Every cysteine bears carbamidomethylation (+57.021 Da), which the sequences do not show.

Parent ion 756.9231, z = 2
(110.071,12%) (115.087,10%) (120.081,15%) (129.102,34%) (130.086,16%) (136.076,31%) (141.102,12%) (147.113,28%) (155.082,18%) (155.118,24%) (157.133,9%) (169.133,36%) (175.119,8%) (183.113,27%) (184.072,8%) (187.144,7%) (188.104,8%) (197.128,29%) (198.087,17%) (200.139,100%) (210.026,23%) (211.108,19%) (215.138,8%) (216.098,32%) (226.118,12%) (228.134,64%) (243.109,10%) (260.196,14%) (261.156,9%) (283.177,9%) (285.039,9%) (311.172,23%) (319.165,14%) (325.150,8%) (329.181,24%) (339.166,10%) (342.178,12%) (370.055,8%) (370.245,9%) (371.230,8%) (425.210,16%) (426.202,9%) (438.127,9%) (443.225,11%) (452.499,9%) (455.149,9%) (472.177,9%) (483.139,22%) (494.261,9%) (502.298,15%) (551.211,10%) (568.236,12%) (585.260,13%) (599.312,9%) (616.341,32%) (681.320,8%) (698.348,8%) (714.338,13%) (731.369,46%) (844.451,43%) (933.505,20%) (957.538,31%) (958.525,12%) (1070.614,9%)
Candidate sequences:
* NLNTLLLN[+0.9840]NNQIK | 0.95
Modified residues: deamidation on N8 | Backbone bonds with an ion: 10 of 12 | From protein: Peroxidasin homolog (PXDN, Q92626) | Order taken from the database: N1-L2, N10-Q11
Ions assigned: [(129.102, "y1-H2O"), (130.086, "y1-NH3"), (147.113, "y1"), (187.144, "TL-CO internal"), (188.104, "NT-CO internal"), (197.128, "TL-H2O internal"), (198.087, "NT-H2O internal"), (200.139, "a2"), (211.108, "b2-NH3"), (215.138, "TL internal"), (216.098, "NT internal"), (228.134, "b2"), (243.109, "NQ internal"), (260.196, "y2"), (311.172, "LNT-H2O internal"), (325.150, "b3-NH3"), (329.181, "LNT internal"), (342.178, "b3"), (370.245, "y3-H2O"), (371.230, "y3-NH3"), (425.210, "b4-H2O"), (426.202, "b4-NH3"), (443.225, "b4"), (472.177, "N[+0.9840]NNQ internal"), (502.298, "y4"), (599.312, "y5-NH3"), (616.341, "y5"), (714.338, "y6-NH3"), (731.369, "y6"), (844.451, "y7"), (957.538, "y8"), (1070.614, "y9")]

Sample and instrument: Sample from Homo sapiens. The proteins underwent trypsin digestion. The data were collected using HCD fragmentation.